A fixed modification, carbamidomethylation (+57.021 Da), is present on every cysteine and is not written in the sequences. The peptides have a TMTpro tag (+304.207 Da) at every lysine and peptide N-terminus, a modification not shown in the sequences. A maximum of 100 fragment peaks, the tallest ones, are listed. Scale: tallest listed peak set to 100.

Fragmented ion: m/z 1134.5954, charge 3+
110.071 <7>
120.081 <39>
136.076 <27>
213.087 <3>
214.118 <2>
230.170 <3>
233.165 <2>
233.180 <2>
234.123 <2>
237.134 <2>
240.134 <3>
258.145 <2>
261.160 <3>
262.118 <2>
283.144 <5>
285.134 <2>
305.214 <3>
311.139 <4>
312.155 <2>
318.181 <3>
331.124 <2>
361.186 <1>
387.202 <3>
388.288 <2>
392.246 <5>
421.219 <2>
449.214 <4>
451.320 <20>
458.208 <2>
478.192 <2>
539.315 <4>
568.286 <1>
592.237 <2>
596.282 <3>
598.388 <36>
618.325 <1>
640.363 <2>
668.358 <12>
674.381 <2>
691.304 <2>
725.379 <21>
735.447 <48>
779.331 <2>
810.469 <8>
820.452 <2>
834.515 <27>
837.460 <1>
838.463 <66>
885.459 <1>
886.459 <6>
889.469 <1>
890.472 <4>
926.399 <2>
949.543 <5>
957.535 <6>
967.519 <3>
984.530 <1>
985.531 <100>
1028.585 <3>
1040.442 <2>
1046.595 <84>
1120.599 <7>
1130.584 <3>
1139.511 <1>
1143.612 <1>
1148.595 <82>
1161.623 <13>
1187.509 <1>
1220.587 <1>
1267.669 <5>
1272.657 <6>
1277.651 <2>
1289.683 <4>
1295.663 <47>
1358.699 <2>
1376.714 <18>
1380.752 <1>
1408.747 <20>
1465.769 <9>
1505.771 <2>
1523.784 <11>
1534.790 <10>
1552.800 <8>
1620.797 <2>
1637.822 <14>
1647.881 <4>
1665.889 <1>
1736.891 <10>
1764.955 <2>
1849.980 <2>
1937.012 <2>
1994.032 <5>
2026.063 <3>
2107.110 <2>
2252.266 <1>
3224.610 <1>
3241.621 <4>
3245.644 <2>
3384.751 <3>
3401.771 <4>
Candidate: SFEGLFYFLGSIVNFSQDPDVHFK 99%
Modified residues: only the fixed ones
Calculated mass: 3400.7629 Da
Error: +0.4 ppm
Explained intensity: 94%
Protein match: Clathrin heavy chain 1 (Cltc, P11442)
Organism: Rattus norvegicus
Annotation:
m/z 451.320: y1+
m/z 598.388: y2+
m/z 735.447: y3+
m/z 834.515: y4+
m/z 949.543: y5+
m/z 1046.595: y6+
m/z 1161.623: y7+
m/z 1289.683: y8+
m/z 1376.714: y9+
m/z 1523.784: y10+
m/z 1637.822: y11+
m/z 1736.891: y12+
m/z 1849.980: y13+
m/z 1937.012: y14+
m/z 1994.032: y15+
m/z 2107.110: y16+
m/z 1505.771: y23++
m/z 392.246: b1+
m/z 539.315: b2+
m/z 668.358: b3+
m/z 725.379: b4+
m/z 838.463: b5+
m/z 985.531: b6+
m/z 1148.595: b7+
m/z 1295.663: b8+
m/z 1408.747: b9+
m/z 1465.769: b10+
m/z 1552.800: b11+
m/z 1665.889: b12+
m/z 1764.955: b13+
m/z 2026.063: b15+
m/z 1028.585: y6-H2O+
m/z 1143.612: y7-H2O+
m/z 1272.657: y8-NH3+
m/z 1358.699: y9-H2O+
m/z 1620.797: y11-NH3+
m/z 820.452: b5-H2O+
m/z 967.519: b6-H2O+
m/z 1130.584: b7-H2O+
m/z 1277.651: b8-H2O+
m/z 1534.790: b11-H2O+
m/z 1647.881: b12-H2O+
m/z 640.363: a3+
m/z 810.469: a5+
m/z 957.535: a6+
m/z 1120.599: a7+
m/z 1267.669: a8+
m/z 1380.752: a9+
m/z 3401.771: prec+
m/z 213.087: internal-DP
m/z 214.118: internal-VN
m/z 233.165: internal-LF-CO
m/z 234.123: internal-NF-CO
m/z 237.134: internal-VH
m/z 240.134: internal-LGS-H2O
m/z 258.145: internal-LGS
m/z 261.160: internal-LF
m/z 262.118: internal-NF
m/z 283.144: internal-FY-CO
m/z 285.134: internal-HF
m/z 311.139: internal-FY
m/z 312.155: internal-PDV
m/z 318.181: internal-GLF
m/z 331.124: internal-SQD
m/z 361.186: internal-VNF
m/z 449.214: internal-PDVH
m/z 458.208: internal-FYF
m/z 478.192: internal-FSQD
m/z 596.282: internal-PDVHF
m/z 110.071: H immonium
m/z 120.081: F immonium
m/z 136.076: Y immonium
m/z 305.214: whole tag

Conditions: Organism: Rattus norvegicus. Sample conditions: material: hippocampus; time: aged (70 weeks old at start); tmt mix: ethanol gavage and water gavage rats; fraction: 6. Digestion of the proteins employed trypsin. The mass spectrometer used for acquisition was Q Exactive HF.